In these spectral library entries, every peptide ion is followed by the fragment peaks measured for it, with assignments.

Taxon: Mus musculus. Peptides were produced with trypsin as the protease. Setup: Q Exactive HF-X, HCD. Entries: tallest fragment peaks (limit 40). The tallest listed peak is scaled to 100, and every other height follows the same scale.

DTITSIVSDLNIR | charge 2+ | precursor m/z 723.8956
102.056:7,
110.072:9,
120.081:23,
129.102:15,
130.066:5,
136.076:13,
143.119:6,
147.113:5,
159.091:15,
175.119:10 <y1>,
187.145:5 <internal TI-28>,
189.087:9 <a2>,
197.129:5 <internal TI-18>,
199.072:7 <b2-18>,
215.139:16 <internal TI>,
217.082:21 <b2>,
233.166:6,
284.161:13,
288.204:6 <y2>,
303.936:19,
312.156:35 <b3-18>,
330.165:11 <b3>,
402.249:8 <y3>,
413.202:9 <b4-18>,
431.214:16 <b4>,
482.223:22,
500.234:18 <b5-18>,
515.332:17 <y4>,
553.341:7,
595.313:6,
610.357:11,
613.320:14 <b6-18>,
630.356:13 <y5>,
717.389:59 <y6>,
816.458:100 <y7>,
850.395:8,
907.483:5,
929.542:31 <y8>,
1016.575:46 <y9>,
1117.623:48 <y10>
Est. probability: 99%